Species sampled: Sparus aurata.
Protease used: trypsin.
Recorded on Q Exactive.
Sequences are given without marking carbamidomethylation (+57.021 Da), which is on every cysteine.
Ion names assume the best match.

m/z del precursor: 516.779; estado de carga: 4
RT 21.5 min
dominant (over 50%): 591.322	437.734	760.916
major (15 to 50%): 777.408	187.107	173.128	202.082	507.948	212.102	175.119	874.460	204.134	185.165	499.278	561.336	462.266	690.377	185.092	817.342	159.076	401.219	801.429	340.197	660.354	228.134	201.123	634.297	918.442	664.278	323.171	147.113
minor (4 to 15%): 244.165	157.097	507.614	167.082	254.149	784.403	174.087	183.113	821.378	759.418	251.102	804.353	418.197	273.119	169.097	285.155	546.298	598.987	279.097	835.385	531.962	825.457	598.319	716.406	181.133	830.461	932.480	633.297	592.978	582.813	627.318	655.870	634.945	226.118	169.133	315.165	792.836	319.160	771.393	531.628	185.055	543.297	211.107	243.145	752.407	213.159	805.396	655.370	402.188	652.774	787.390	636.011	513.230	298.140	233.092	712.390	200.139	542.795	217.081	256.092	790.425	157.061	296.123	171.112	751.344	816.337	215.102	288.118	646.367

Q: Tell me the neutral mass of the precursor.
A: Applying (m/z − 1.00728) × 4 yields 2063.087 Da.

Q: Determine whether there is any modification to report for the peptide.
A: No, none.

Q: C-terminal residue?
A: Arginine, i.e. R.

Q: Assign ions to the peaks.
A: {"175.119": "y1 +R", "801.429": "y7", "401.219": "y7 2+", "499.278": "y9 2+ +PV", "542.795": "y10 2+ +S", "591.322": "y11 2+ +P", "655.370": "y12 2+ +K", "712.390": "y13 2+ +N", "760.916": "y14 2+ +P", "507.614": "y14 3+", "598.319": "y17 3+ +NSA", "636.011": "y18 3+ +L", "159.076": "b2 +AS", "784.403": "y7-NH3", "646.367": "y12-H2O 2+", "752.407": "y14-NH3 2+", "254.149": "b3-H2O", "244.165": "a3", "273.119": "int(NSA)", "315.165": "int(SLN)", "340.197": "int(PNK)", "627.318": "int(PTNTGR)", "543.297": "y10 2+ isotope", "655.870": "y12 2+ isotope"}

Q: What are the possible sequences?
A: ASLNSAPNKPSPVPTNTGRR, near certain, 99%